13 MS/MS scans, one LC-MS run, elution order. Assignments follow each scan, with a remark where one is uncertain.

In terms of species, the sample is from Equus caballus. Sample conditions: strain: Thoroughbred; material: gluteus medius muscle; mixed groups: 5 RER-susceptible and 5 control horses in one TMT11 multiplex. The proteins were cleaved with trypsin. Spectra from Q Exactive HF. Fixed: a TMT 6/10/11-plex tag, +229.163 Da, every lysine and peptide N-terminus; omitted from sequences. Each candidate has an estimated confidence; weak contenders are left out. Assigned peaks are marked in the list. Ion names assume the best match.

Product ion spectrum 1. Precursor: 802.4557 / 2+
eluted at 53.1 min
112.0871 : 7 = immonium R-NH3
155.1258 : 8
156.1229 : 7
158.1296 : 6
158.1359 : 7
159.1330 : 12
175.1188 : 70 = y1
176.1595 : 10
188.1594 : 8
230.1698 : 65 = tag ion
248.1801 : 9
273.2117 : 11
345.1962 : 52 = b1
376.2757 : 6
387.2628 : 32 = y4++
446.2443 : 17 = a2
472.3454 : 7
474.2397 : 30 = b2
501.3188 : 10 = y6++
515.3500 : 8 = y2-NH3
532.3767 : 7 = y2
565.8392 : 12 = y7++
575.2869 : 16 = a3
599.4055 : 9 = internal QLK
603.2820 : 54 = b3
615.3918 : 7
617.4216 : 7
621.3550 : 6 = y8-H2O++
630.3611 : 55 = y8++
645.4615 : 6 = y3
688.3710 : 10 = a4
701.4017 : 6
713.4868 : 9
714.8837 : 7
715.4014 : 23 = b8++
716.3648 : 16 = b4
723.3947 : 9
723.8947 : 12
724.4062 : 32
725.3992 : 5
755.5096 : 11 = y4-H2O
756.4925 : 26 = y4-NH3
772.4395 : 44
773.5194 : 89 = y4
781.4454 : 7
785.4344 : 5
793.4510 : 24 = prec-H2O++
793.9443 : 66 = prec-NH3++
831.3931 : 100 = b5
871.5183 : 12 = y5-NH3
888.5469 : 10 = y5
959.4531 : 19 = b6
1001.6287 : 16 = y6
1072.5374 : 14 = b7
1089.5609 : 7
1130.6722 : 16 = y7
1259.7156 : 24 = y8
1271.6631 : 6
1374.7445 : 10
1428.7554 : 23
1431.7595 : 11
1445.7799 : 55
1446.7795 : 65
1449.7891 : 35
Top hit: DEEIDQLKR, 0.99
Elemental formula: C63[13C]8H120N16[15N]2O23 | Measured neutral mass: 1602.897 Da

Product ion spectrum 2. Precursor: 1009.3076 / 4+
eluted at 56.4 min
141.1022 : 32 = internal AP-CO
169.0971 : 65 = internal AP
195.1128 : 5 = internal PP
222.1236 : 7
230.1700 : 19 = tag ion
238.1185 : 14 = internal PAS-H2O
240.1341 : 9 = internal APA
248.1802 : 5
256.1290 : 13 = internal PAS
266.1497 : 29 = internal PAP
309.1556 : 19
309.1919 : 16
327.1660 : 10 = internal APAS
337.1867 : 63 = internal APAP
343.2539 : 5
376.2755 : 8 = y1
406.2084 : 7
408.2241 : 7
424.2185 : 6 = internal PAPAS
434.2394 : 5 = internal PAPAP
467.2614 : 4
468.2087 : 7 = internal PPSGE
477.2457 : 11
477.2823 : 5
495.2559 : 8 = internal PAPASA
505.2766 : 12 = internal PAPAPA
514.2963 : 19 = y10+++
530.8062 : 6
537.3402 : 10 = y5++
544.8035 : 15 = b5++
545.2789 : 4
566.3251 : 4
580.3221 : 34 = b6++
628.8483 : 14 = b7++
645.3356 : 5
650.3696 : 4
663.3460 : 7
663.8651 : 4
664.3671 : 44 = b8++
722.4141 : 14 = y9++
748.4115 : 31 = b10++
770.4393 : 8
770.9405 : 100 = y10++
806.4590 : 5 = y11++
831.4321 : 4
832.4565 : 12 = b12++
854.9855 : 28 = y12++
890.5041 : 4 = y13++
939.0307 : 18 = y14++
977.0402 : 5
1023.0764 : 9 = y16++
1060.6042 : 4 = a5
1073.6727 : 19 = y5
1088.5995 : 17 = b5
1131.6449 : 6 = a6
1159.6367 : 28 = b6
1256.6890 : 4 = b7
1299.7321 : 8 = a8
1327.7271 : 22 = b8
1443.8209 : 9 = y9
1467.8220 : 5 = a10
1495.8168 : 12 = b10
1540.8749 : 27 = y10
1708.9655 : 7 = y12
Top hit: KEENEAPAPAPAPASAPAPAPAPPSGEPNKEK, 0.90
Elemental formula: C168[13C]16H293N41[15N]4O55 | Measured neutral mass: 4033.201 Da

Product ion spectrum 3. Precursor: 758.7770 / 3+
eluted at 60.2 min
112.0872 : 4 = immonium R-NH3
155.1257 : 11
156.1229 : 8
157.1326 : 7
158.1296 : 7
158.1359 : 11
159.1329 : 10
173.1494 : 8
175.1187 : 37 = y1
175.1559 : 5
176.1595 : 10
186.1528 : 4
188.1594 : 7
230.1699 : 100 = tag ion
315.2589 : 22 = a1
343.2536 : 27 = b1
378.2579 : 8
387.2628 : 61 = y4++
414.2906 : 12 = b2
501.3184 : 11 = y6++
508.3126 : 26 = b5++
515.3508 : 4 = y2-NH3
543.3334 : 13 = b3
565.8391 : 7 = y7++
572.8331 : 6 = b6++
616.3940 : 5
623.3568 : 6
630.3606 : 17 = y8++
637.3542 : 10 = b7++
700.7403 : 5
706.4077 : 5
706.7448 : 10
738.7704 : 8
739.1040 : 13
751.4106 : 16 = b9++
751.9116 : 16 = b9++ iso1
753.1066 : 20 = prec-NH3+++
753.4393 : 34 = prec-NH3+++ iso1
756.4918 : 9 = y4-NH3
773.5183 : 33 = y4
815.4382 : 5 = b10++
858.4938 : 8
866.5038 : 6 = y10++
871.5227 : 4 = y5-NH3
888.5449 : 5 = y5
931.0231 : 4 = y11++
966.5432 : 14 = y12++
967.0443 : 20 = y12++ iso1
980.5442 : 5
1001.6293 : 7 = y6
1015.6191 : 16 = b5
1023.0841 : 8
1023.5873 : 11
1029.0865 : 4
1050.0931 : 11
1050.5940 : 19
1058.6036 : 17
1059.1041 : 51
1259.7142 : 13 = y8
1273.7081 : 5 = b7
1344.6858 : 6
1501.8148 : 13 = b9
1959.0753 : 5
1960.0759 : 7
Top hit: IAEKDEEIDQLKR, 0.99
Elemental formula: C91[13C]12H175N22[15N]3O31 | Measured neutral mass: 2273.309 Da

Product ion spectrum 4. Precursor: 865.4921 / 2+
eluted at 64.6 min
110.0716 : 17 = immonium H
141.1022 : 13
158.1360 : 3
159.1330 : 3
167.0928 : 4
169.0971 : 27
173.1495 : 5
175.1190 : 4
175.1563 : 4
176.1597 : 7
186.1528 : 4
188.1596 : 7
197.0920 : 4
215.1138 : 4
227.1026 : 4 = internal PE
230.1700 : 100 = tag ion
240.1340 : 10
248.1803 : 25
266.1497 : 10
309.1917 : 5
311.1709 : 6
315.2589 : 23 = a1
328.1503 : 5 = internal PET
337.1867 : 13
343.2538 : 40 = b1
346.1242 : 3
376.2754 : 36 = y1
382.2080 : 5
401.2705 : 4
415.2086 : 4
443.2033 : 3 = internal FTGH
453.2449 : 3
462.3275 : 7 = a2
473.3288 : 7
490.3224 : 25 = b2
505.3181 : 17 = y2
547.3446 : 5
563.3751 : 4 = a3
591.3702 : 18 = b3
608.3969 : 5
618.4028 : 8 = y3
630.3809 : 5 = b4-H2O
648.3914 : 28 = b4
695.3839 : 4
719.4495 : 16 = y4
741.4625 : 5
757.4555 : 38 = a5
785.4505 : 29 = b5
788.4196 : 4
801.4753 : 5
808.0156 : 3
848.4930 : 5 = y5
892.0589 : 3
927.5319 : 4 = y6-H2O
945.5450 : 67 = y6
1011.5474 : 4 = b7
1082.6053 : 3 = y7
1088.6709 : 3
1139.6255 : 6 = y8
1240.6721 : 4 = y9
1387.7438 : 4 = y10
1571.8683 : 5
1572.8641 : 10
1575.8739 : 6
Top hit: LFTGHPETLEK, 0.99
Elemental formula: C74[13C]8H130N16[15N]2O22 | Measured neutral mass: 1728.970 Da

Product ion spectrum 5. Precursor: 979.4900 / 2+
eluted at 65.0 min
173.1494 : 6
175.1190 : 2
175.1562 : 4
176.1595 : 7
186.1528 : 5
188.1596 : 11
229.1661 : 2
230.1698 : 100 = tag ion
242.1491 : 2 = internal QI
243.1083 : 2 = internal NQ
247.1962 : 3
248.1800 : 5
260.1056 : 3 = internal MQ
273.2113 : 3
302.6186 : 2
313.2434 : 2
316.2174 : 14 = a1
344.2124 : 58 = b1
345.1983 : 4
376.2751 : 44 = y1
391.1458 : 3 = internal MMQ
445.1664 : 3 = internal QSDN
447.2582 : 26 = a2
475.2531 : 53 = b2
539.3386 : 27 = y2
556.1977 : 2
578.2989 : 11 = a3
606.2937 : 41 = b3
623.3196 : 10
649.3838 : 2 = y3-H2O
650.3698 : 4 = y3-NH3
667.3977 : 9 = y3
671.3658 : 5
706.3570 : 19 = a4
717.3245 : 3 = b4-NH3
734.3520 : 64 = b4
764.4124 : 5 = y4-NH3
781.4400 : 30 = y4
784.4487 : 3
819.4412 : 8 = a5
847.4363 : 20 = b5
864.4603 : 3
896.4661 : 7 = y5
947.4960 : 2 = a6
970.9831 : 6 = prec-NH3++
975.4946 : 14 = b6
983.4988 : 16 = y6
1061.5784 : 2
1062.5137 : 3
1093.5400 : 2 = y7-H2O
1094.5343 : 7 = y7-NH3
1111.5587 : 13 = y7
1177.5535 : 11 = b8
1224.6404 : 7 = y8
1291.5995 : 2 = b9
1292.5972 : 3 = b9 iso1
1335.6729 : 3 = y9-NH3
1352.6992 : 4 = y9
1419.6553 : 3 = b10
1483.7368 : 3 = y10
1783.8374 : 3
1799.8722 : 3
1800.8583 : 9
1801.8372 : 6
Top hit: NMMQIQSDNQYK, 0.99
Elemental formula: C77[13C]8H138N20[15N]2O26S2 | Measured neutral mass: 1956.965 Da

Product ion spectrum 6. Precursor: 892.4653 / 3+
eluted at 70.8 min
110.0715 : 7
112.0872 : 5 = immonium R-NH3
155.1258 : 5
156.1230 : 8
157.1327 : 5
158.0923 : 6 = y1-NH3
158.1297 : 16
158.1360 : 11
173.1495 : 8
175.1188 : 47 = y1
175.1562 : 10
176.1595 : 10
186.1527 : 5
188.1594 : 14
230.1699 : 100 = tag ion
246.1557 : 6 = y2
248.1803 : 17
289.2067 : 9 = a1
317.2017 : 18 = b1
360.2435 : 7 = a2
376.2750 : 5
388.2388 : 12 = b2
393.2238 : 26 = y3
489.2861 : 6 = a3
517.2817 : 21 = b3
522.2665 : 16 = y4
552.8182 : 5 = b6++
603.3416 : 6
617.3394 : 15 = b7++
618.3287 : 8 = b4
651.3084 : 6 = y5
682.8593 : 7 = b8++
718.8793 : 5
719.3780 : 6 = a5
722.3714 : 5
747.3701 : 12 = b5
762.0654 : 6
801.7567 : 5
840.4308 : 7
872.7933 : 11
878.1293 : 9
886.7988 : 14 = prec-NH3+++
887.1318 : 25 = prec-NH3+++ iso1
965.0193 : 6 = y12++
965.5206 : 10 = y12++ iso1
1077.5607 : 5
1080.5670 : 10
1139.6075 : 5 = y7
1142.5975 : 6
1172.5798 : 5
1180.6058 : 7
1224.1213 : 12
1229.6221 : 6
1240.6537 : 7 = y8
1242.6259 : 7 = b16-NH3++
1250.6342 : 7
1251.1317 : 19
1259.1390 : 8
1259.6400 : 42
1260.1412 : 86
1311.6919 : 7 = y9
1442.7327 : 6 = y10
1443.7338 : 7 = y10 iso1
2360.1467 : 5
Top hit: SAETEKEMATMKEEFAR, 0.99
Elemental formula: C106[13C]12H194N25[15N]3O37S2 | Measured neutral mass: 2674.374 Da

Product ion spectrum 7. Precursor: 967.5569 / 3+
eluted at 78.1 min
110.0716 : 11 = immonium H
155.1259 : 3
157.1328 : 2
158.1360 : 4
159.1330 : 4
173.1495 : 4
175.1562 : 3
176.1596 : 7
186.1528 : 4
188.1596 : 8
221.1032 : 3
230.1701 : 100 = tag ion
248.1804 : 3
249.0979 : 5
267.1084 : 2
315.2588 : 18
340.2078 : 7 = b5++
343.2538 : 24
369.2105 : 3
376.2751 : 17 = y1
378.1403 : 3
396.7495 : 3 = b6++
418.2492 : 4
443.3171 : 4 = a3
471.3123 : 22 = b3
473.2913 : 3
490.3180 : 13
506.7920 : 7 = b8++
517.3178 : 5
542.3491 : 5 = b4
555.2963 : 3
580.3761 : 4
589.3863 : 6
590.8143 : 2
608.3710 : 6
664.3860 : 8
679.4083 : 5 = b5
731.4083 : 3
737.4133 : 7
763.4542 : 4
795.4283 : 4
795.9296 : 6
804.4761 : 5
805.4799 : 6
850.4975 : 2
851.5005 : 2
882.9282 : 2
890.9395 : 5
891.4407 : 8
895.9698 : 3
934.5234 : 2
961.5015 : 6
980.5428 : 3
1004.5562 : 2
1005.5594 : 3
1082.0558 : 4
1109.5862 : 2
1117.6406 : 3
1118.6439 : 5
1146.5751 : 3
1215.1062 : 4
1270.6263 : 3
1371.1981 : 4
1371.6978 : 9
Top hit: AGLAHLYGIAGTVNVTGDEVKK, 0.90
Elemental formula: C122[13C]12H221N30[15N]3O37 | Measured neutral mass: 2899.649 Da
Probably mixed in: LQHELEEAEERADIAESQVNK/3 at m/z 966.16, with 490.3180 y2; 589.3863 y3; 608.3710 b3; 737.4133 b4; 804.4761 y5; 850.4975 b5; 1004.5562 y7; 1117.6406 y8

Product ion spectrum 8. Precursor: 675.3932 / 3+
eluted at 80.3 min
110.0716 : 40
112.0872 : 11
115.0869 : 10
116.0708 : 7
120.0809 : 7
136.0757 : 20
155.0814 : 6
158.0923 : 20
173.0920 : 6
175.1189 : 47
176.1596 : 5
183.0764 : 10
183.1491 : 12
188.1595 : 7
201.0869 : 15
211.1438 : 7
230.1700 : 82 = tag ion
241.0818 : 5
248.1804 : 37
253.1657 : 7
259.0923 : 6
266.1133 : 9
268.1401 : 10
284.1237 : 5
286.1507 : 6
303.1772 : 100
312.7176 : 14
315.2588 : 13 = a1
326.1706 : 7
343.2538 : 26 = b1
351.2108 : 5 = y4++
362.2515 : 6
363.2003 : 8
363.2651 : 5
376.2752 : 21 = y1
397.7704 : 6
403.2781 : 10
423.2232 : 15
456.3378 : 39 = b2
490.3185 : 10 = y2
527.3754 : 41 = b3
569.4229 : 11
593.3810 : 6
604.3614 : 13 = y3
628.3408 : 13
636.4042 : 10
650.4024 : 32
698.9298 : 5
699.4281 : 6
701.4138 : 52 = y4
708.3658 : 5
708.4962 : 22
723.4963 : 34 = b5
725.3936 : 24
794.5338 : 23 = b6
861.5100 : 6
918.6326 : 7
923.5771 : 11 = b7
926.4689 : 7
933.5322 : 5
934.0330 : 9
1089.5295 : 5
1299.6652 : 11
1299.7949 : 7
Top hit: LIAPVAEEATVPNNK, 0.99
Elemental formula: C85[13C]8H156N20[15N]2O27 | Measured neutral mass: 2023.158 Da

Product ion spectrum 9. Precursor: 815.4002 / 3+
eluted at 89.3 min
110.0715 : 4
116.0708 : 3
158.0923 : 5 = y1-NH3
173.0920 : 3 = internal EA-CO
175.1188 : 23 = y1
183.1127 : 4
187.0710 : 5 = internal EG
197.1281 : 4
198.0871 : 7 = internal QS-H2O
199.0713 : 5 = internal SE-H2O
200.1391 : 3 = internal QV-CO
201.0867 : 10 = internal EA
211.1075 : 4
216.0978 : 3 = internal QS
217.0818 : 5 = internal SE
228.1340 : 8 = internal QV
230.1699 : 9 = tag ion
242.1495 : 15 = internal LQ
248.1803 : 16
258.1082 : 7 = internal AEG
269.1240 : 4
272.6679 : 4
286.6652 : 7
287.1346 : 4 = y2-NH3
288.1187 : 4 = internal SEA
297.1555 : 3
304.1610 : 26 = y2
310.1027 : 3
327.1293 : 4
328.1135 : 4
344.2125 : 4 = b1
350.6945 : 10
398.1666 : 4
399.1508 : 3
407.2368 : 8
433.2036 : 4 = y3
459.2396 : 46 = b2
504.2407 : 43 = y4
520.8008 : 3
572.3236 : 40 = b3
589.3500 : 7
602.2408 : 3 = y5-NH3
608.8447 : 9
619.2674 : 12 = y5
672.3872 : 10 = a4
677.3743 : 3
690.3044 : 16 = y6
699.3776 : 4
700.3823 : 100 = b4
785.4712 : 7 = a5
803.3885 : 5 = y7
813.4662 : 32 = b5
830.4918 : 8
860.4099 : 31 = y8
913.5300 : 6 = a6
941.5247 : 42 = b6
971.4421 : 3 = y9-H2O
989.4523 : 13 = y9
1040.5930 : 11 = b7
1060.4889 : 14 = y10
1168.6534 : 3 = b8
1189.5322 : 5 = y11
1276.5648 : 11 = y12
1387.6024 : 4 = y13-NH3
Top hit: NDLQLQVQSEAEGLADAEER, 0.99
Elemental formula: C98[13C]4H167N28[15N]O40 | Measured neutral mass: 2443.179 Da

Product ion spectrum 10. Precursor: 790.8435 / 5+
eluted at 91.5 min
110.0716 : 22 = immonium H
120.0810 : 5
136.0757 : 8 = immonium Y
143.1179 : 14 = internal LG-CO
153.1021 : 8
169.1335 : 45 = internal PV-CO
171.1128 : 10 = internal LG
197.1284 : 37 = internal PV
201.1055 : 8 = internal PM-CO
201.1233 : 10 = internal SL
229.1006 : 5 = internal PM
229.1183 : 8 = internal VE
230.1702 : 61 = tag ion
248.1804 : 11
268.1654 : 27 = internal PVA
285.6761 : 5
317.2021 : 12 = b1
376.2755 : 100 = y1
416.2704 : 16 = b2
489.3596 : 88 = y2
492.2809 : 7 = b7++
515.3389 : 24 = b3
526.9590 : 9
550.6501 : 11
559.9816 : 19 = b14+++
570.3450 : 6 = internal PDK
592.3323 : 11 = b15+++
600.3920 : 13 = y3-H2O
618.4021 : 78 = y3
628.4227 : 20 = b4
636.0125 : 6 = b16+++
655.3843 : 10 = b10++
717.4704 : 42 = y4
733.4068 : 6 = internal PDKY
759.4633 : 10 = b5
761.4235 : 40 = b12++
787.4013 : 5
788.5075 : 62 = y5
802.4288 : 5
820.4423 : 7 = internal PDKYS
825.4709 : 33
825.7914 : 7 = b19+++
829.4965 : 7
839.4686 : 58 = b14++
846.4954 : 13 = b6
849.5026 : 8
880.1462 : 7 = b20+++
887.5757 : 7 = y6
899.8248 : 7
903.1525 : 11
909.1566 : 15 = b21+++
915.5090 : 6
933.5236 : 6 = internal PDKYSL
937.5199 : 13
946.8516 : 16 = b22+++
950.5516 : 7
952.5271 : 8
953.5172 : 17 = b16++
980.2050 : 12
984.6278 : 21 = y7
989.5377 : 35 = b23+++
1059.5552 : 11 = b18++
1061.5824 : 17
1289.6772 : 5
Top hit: SVVLMSHLGRPDVGPMPDKYSLQPVAVELK, 0.60 / SVVLMSHLGRPDGVPMPDKYSLQPVAVELK, 0.40
The evidence is split between these peptides.
Measured neutral mass: 3949.181 Da

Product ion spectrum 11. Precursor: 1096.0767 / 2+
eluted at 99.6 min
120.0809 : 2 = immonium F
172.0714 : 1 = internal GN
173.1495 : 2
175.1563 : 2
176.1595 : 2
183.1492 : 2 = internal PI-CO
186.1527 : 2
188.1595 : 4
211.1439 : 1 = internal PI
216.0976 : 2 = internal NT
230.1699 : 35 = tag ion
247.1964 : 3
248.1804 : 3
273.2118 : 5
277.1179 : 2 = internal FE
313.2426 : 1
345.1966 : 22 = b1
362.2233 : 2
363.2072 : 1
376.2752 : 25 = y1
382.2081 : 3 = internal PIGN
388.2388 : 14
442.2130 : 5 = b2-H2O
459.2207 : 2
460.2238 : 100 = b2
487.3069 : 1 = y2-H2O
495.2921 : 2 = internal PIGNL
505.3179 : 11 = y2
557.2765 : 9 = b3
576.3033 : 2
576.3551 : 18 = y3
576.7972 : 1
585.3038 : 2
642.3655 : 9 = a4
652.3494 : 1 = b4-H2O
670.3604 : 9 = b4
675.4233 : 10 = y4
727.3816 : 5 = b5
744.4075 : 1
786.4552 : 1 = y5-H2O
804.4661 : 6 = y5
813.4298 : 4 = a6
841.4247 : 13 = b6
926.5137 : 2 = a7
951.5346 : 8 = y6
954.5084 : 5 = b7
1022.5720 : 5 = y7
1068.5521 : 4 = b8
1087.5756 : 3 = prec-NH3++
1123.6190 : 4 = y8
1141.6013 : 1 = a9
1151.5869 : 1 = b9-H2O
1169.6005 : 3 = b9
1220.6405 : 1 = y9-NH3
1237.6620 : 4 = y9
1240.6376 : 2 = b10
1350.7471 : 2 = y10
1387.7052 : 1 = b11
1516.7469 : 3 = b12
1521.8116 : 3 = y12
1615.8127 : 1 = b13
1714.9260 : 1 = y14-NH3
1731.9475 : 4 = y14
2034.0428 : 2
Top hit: DDPIGNLNTAFEVAEK, 0.99
Elemental formula: C91[13C]8H157N21[15N]2O32 | Measured neutral mass: 2190.139 Da

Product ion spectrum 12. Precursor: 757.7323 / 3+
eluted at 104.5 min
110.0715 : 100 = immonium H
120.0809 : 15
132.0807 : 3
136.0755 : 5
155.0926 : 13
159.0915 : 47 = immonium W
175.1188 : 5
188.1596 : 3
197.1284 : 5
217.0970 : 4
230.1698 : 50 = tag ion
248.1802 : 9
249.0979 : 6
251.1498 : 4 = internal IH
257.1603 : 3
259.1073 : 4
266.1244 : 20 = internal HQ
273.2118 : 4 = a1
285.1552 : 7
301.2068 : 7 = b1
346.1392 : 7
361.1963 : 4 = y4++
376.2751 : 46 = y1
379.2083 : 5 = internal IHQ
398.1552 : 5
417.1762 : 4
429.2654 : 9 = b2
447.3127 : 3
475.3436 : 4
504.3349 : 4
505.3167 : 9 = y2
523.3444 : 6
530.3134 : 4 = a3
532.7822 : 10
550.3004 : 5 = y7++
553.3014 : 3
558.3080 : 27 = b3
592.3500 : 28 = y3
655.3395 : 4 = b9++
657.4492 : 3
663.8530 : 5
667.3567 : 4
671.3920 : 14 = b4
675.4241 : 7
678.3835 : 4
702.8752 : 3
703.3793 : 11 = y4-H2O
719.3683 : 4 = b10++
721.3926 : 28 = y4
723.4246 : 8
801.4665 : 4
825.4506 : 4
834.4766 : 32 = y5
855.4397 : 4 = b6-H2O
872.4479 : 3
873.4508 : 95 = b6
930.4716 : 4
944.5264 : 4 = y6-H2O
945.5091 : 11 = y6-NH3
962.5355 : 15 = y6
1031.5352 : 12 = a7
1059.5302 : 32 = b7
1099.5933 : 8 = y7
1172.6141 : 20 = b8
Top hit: AQELSDWIHQLESEK, 0.99
Elemental formula: C95[13C]8H161N23[15N]2O32 | Measured neutral mass: 2270.175 Da

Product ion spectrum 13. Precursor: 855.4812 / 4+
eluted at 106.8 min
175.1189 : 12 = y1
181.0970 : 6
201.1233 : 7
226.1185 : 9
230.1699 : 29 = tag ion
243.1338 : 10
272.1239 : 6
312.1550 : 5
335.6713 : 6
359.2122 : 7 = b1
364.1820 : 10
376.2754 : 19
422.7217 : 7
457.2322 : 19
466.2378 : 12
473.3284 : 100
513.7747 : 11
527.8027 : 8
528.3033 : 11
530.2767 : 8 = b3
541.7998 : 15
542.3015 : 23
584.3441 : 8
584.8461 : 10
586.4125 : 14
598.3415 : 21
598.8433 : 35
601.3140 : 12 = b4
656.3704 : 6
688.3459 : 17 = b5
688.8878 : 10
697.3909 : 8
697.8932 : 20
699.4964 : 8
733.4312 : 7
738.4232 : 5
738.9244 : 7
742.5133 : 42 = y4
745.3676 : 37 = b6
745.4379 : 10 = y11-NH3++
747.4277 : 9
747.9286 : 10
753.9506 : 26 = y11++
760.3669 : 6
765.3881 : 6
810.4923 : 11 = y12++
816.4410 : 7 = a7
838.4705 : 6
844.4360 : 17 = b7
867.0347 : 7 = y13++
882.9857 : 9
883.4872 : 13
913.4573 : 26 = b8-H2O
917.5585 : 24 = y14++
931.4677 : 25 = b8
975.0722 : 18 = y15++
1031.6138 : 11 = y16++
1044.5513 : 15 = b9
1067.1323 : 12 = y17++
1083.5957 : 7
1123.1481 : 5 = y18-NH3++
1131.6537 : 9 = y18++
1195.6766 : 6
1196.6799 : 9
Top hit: EGNASGVSLLEALDTILPPTRPTDKPLR, 0.99
Elemental formula: C145[13C]8H258N38[15N]2O47 | Measured neutral mass: 3417.896 Da